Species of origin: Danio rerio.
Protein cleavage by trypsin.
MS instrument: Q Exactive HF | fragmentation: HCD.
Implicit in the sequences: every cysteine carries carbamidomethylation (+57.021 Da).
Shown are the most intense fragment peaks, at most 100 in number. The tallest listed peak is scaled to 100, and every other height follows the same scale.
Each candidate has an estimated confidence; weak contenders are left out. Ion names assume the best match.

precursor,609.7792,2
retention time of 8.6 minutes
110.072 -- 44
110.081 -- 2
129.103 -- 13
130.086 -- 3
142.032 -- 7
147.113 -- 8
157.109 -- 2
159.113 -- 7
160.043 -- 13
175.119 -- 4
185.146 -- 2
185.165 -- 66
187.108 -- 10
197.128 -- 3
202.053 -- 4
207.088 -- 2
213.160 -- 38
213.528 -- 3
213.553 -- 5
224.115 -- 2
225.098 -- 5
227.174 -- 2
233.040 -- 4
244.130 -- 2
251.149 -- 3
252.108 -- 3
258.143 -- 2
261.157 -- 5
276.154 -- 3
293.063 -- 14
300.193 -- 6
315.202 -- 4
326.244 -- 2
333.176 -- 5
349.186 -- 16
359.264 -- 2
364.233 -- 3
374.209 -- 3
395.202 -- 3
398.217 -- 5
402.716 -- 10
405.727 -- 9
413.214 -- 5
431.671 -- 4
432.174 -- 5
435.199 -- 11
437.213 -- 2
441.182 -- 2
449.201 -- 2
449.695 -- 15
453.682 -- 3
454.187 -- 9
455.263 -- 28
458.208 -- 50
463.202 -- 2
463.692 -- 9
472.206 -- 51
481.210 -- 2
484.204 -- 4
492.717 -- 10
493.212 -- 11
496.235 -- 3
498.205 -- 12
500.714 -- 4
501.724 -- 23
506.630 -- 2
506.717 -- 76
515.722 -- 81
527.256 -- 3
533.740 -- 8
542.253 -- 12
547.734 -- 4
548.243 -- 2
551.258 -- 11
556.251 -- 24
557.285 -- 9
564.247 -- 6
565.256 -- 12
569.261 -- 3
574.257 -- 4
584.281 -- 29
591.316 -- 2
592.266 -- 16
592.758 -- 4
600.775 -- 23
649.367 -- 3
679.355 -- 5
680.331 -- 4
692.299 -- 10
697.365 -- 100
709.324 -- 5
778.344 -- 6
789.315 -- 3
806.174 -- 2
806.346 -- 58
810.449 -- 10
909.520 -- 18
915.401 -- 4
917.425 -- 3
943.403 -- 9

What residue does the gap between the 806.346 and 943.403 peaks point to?
The match is histidine (H): gap 137.057, residue mass 137.059.

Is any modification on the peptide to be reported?
No reportable modification.

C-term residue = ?
Alanine [A].

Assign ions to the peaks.
m/z 276.154: y3 +SVA
m/z 413.214: y4 +H
m/z 527.256: y5 +N
m/z 435.199: b3 +RYD
m/z 564.247: b4 +E
m/z 692.299: b5 +Q
m/z 806.346: b6 +N
m/z 943.403: b7 +H
m/z 472.206: b7^2
m/z 515.722: b8^2 +S
m/z 565.256: b9^2 +V
m/z 258.143: y3-H2O
m/z 395.202: y4-H2O
m/z 789.315: b6-NH3
m/z 463.202: b7-H2O^2
m/z 463.692: b7-NH3^2
m/z 506.717: b8-H2O^2
m/z 556.251: b9-H2O^2
m/z 778.344: a6
m/z 600.775: parent-H2O^2
m/z 110.072: imm(H)

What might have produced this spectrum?
RYDEQNHSVA (near certain)

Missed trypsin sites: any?
1; cleavage was missed after R1.

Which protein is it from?
Uncharacterized protein isoform X1 (LOC100330485, A0A8M9PY66), residues 144 to 153.

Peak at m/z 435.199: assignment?
m/z 435.199 corresponds to b3, i.e. the first 3 residues (RYD), charge 1+.